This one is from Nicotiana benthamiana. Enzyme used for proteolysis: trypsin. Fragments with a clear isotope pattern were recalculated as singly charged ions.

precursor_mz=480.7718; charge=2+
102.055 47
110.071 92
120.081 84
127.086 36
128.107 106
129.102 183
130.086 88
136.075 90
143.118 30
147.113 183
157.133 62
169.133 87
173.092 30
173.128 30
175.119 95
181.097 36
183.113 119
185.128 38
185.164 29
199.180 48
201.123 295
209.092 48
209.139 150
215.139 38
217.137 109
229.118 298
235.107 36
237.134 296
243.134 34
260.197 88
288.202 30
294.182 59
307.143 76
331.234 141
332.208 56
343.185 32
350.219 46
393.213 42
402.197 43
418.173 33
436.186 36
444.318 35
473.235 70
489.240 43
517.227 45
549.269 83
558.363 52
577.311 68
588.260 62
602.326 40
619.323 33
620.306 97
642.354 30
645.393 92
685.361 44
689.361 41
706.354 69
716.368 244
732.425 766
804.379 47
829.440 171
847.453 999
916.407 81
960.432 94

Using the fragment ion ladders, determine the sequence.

From precursor m/z 480.7718 and charge 2+, the neutral mass comes to 959.529 Da.

y ions read from the C-terminal end; the starting point is water plus a proton (19.018):
y1 147.113: +128.095 = K
y2 260.197: +113.084 = L/I
y3 331.234: +71.037 = A
y4 444.318: +113.084 = L/I
y5 558.363: +114.045 = N
y6 645.393: +87.030 = S
y7 732.425: +87.032 = S
y8 847.453: +115.028 = D
Step from the last y ion to MH+: 113.08 = L/I

b ladder from the N-terminus, baseline proton = 1.007:
b2 229.118: +228.111 = tentatively D + L/I, or E + V, or M + P, order unknown
b? 517.227: +288.109 = tentatively C(+57.02) + K, or C(+57.02) + Q, order unknown

IDSSNIALK is the matched peptide, and its calculated mass is 959.529 Da. The mass differences alone cannot distinguish L from I.

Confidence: secure
Fragment ions: 147.11 = y1 +K, 260.20 = y2 +L, 331.23 = y3 +A, 444.32 = y4 +I, 558.36 = y5 +N, 645.39 = y6 +S, 732.43 = y7 +S, 847.45 = y8 +D, 229.12 = b2 +ID, 517.23 = b5 +SSN, 129.10 = y1-H2O, 130.09 = y1-NH3, 829.44 = y8-H2O, 201.12 = a2, 157.13 = int. IA-CO, 185.13 = int. IA, 402.20 = int. SSNI